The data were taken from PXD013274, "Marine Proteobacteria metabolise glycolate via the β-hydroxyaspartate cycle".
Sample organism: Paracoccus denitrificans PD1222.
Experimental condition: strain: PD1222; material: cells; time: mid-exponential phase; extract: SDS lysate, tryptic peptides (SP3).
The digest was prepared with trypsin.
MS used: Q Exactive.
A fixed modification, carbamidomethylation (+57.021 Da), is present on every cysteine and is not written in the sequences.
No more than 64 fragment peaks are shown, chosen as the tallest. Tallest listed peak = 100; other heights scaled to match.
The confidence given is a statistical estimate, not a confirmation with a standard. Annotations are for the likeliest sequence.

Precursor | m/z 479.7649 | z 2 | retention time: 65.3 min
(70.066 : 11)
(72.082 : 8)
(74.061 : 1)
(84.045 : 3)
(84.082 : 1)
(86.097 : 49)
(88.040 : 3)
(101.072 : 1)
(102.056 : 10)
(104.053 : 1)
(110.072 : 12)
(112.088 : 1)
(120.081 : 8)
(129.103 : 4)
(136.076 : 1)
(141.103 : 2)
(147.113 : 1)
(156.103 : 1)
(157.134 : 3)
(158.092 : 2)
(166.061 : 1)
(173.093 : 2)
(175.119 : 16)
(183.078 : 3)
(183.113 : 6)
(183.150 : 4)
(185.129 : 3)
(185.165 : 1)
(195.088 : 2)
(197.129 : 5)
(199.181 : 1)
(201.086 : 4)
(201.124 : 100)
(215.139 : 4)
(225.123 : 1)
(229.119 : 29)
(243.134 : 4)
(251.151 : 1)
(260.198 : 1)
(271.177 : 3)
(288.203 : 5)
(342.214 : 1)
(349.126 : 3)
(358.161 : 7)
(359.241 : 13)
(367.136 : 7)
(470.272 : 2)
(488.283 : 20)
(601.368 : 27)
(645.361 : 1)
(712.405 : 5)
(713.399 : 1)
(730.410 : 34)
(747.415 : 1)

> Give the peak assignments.
a2	201.124
imm. L/I	86.097
y6	730.410
b2	229.119
y5	601.368
y4	488.283
y1	175.119
y3	359.241
imm. E	102.056
b3	358.161
y2	288.203
y6-18	712.405
int(LE-28)	215.139
int(LE)	243.134
int(EA)	201.086
int(AL-28)	157.134
imm. E-18	84.045
int(AL)	185.129
a1	88.040
int(EA-18)	183.078
y2-17	271.177
y1-17	158.092
int(EA-28)	173.093
y4-18	470.272
y3-17	342.214
int(LE-18)	225.123
imm. R-17	112.088

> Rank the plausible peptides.
DLELEALR
Estimated confidence: firm
Could also be: none close